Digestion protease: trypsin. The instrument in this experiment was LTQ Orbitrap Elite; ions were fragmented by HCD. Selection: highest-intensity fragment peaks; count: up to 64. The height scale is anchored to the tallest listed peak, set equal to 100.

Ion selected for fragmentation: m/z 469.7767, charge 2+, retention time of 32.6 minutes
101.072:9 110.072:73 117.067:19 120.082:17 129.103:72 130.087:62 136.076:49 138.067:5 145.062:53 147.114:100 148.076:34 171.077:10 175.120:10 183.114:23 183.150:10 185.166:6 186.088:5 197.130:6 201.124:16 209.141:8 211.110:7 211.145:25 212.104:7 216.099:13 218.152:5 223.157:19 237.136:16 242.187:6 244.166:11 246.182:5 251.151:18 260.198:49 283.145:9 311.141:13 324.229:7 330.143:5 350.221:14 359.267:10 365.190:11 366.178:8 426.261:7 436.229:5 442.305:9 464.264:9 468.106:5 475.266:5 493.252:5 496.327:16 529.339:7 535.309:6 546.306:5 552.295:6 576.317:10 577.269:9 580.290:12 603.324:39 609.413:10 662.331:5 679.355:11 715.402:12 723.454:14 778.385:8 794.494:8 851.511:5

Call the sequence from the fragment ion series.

Taking the precursor at m/z 469.7767 with its charge of 2+, we get a neutral mass of 937.539 Da.

Start at 19.018 (water plus a proton) and follow the y series from the C-terminus:
y1 147.114: +128.096 = K
y2 260.198: +113.084 = L/I
y3 359.267: +99.069 = V
y4 496.327: +137.060 = H
y5 609.413: +113.086 = L/I
y6 723.454: +114.041 = N
y7 794.494: +71.040 = A
y8 851.511: +57.017 = G
From the final y ion to the full peptide (MH+): 87.04 = S

Beginning at a proton (1.007), read the b ions from the N-terminus:
b2 145.062: +144.055 = a gap that could be G + S
b3 216.099: +71.037 = A
b4 330.143: +114.044 = N
b6 580.290: +250.147 = a gap that could be H + L/I
b7 679.355: +99.065 = V
What remains between the final b ion and the whole peptide (MH+, less water)? 241.18 = a gap that could be K + L/I

Sequence matched: SGANLHVIK (theoretical mass 937.535 Da). Telling L from I takes more than these masses.

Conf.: 0.99
Fragment assignments: 147.114 [y1], 260.198 [y2], 359.267 [y3], 496.327 [y4], 609.413 [y5], 723.454 [y6], 794.494 [y7], 851.511 [y8], 426.261 [y8(2+)], 145.062 [b2], 216.099 [b3], 330.143 [b4], 580.290 [b6], 679.355 [b7], 129.103 [y1-H2O], 130.087 [y1-NH3], 242.187 [y2-H2O], 662.331 [b7-NH3], 117.067 [a2], 552.295 [a6], 186.088 [int AN], 209.141 [int HV-CO], 223.157 [int LH-CO], 237.136 [int HV], 251.151 [int LH], 350.221 [int LHV], 436.229 [int ANLH], 464.264 [int NLHV], 110.072 [imm. H]